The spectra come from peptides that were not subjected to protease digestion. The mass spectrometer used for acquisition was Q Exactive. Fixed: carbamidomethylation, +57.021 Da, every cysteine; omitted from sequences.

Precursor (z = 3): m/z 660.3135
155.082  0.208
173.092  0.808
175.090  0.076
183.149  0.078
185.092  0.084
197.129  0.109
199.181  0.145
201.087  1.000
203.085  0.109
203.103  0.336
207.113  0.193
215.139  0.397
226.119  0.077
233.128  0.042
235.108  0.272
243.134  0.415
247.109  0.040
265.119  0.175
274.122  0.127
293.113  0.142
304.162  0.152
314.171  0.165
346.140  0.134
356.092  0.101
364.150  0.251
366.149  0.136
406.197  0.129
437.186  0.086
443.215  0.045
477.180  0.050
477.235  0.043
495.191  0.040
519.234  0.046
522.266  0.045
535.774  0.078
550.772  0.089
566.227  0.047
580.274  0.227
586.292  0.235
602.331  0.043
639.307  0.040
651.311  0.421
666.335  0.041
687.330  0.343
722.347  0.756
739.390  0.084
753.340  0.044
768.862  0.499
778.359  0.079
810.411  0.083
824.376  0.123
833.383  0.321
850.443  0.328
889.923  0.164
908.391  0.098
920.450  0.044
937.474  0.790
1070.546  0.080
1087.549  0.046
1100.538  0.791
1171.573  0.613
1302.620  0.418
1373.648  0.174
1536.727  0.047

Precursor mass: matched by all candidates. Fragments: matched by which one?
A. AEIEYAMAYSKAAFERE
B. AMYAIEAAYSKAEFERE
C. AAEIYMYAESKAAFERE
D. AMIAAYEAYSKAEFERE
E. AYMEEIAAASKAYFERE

Option: A; peptide: AEIEYAMAYSKAAFERE. The b and y ion matches total 20 for A, 5 for B, 6 for C, 3 for D and 9 for E.

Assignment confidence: confident
Explained peaks:
m/z 173.092: a2
m/z 175.090: AM-CO internal
m/z 201.087: b2
m/z 203.085: AM internal
m/z 207.113: YA-CO internal
m/z 215.139: EI-CO internal
m/z 235.108: YA internal
m/z 243.134: EI internal
m/z 265.119: EY-CO internal
m/z 274.122: AMA internal
m/z 293.113: EY internal
m/z 304.162: y2
m/z 314.171: b3
m/z 346.140: EYA-H2O internal
m/z 364.150: EYA internal
m/z 366.149: YAM internal
m/z 406.197: IEY internal
m/z 437.186: YAMA internal
m/z 443.215: b4
m/z 477.235: IEYA internal
m/z 495.191: EYAM internal
m/z 550.772: y9 2+
m/z 580.274: y4
m/z 586.292: y10 2+
m/z 651.311: y5
m/z 687.330: y12 2+
m/z 722.347: y6
m/z 768.862: y13 2+
m/z 824.376: y14-H2O 2+
m/z 833.383: y14 2+
m/z 850.443: y7
m/z 889.923: y15 2+
m/z 920.450: y8-NH3
m/z 937.474: y8
m/z 1100.538: y9
m/z 1171.573: y10
m/z 1302.620: y11
m/z 1373.648: y12
m/z 1536.727: y13